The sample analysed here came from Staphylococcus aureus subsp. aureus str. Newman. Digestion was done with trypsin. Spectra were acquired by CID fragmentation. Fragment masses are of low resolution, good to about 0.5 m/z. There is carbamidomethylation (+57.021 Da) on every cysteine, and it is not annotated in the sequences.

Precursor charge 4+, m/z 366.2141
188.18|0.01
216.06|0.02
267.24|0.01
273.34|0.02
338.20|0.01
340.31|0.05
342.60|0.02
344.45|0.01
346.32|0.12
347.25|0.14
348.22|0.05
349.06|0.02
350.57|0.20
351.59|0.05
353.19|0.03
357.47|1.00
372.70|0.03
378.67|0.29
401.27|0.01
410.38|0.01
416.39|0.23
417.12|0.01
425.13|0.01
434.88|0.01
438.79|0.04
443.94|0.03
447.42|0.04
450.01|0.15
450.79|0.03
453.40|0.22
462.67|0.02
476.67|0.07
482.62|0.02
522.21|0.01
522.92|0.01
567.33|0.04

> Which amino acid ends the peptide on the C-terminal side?
That is arginine (R).

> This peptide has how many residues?
It has 12 residues.

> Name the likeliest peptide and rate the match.
NTIPHTFLHLIR
Confidence: 95%

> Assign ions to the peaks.
y9(3+) at 378.67; y10(3+) at 416.39; y11(3+) or y7(2+) at 450.01; y8(3+) at 346.32; y9(2+) at 567.33; b8(2+) at 462.67